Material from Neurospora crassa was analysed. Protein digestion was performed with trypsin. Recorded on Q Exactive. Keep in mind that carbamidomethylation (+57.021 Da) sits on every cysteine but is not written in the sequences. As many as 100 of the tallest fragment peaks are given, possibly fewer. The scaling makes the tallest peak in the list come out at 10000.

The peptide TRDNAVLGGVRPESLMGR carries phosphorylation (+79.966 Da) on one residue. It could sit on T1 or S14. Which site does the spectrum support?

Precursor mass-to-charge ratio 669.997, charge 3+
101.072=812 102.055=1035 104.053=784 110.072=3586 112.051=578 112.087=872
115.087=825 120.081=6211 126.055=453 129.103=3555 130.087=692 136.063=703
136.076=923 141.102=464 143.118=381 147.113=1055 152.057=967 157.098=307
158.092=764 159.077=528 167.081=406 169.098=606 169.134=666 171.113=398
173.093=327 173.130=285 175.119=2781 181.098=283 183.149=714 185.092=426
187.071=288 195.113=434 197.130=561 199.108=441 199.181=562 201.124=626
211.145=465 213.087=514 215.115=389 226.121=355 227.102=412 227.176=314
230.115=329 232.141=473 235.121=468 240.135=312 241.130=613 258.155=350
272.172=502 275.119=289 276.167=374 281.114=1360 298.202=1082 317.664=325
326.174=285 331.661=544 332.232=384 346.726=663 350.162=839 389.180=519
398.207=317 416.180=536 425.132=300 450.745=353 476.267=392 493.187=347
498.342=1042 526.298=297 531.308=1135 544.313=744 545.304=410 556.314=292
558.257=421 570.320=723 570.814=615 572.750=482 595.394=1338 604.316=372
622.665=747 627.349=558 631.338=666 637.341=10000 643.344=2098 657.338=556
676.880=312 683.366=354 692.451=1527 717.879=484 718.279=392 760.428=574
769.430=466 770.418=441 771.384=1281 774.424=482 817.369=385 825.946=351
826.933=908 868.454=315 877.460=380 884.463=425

Ion(s) b11(2+) at 570.320, b6 at 657.338 and b7 at 770.418: match for S14, no match for T1. It sits on S14: TRDNAVLGGVRPES[Phospho]LMGR.

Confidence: near certain, 99%
Peaks accounted for: y1 = 175.119, y2 = 232.141, y4 = 476.267, b2 = 258.155, b5 = 558.257, b6 = 657.338, b7 = 770.418, b9 = 884.463, b11(2+) = 570.320, b13(2+) = 683.366, y1-NH3 = 158.092, y2-NH3 = 215.115, y7-H3PO4 = 771.384, y12-H3PO4(2+) = 627.349, y13-H3PO4(2+) = 676.880, y15-H3PO4(2+) = 769.430, y16-H3PO4(2+) = 826.933, b2-NH3 = 241.130, b14-H3PO4(2+) = 717.879, b15-H3PO4(2+) = 774.424, b17-H3PO4(2+) = 868.454, parent-H3PO4(3+) = 637.341, imm. E = 102.055, imm. M = 104.053, imm. R-NH3 = 112.087